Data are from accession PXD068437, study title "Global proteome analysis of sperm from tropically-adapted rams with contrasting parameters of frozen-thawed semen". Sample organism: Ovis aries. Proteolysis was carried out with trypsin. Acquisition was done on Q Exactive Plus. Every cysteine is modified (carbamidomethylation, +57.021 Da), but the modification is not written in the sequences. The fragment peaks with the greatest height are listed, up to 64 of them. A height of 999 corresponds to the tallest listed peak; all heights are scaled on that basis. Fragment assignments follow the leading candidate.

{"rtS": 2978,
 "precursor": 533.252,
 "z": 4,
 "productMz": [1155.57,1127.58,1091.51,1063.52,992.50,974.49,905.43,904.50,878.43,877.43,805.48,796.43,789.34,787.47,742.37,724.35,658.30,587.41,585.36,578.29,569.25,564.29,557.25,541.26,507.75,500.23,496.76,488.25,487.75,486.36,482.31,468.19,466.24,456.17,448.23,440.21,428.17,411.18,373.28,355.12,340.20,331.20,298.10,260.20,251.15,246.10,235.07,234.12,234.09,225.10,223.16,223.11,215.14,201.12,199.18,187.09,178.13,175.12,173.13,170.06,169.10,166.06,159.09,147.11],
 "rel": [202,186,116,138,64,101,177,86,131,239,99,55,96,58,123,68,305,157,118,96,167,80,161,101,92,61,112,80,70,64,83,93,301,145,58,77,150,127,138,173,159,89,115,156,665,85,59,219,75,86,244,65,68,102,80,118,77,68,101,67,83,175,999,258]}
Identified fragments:
| m/z | ion |
|---|---|
| 340.20 | y3 +HLA |
| 500.23 | y4 +C |
| 557.25 | y5 +G |
| 658.30 | y6 +T |
| 789.34 | y7 +M |
| 251.15 | b2 +LH |
| 411.18 | b3 +C |
| 992.50 | b9 |
| 496.76 | b9²⁺ |
| 1155.57 | b10 +Y |
| 578.29 | b10²⁺ |
| 974.49 | b9-H2O |
| 487.75 | b9-H2O²⁺ |
| 488.25 | b9-NH3²⁺ |
| 223.16 | a2 |
| 1127.58 | a10 |
| 355.12 | int(GCH) |
| 456.17 | int(TGCH) |
| 159.09 | imm. W |
Possible peptides:
1. LHCAGRPLSYWMTGCHLA [99%]
Mods: only the fixed ones
Formula: C93H140N28O24S3
Monoisotopic mass: 2128.9757 Da
Matched intensity: 44%
Bonds covered: 9 of 17
Order taken from the database: L1-H2, A4-S9, H16-A18